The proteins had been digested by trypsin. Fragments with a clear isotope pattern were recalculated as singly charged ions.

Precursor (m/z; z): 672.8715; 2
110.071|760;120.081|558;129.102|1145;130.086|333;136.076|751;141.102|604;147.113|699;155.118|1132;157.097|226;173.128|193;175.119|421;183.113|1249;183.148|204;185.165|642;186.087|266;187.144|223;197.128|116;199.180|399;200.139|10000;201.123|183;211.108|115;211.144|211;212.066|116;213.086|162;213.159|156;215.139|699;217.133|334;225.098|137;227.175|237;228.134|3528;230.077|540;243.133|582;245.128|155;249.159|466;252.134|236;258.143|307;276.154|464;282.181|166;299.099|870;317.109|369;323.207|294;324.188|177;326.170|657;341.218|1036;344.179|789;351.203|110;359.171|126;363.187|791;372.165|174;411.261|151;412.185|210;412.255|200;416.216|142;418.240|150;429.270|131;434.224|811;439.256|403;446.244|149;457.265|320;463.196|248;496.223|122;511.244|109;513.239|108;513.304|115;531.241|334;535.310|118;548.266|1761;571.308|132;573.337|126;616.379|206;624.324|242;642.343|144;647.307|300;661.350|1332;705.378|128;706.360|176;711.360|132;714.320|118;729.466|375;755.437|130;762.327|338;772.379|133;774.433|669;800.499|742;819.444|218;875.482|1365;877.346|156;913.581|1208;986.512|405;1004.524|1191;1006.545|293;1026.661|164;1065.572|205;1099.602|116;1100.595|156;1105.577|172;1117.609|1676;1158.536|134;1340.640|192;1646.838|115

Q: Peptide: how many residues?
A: Peptide length = 12 residues.

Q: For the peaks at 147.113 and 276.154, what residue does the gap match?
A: Observed difference: 129.041. Matching residue: glutamate (E). Residue mass: 129.043.

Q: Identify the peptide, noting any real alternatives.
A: NILETLINASEK
Match probability: 99%

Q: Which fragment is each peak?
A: {"147.113": "y1", "276.154": "y2", "363.187": "y3", "434.224": "y4", "548.266": "y5", "661.350": "y6", "774.433": "y7", "875.482": "y8", "1004.524": "y9", "1117.609": "y10", "228.134": "b2", "341.218": "b3", "571.308": "b5", "129.102": "y1-H2O", "130.086": "y1-NH3", "258.143": "y2-H2O", "416.216": "y4-H2O", "531.241": "y5-NH3", "986.512": "y9-H2O", "1099.602": "y10-H2O", "211.108": "b2-NH3", "323.207": "b3-H2O", "324.188": "b3-NH3", "200.139": "a2", "186.087": "NA internal", "187.144": "TL-CO internal", "197.128": "TL-H2O internal", "199.180": "IL-CO internal", "215.139": "TL internal", "227.175": "IL internal", "243.133": "LE internal", "326.170": "LET-H2O internal", "344.179": "LET internal", "412.255": "LINA internal", "457.265": "ILET internal"}

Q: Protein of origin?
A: Inositol polyphosphate 1-phosphatase (LOC118268619, A0A9R0EJS4, Spodoptera frugiperda), residues 3 to 14; number of other genes with the same peptide: 2.

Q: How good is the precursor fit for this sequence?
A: The error is -0.9 ppm, given a calculated m/z of 672.8721.

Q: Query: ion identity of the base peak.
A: At m/z 200.139 the ion is a2, which denotes the first 2 residues (NI), charge 1+, minus CO.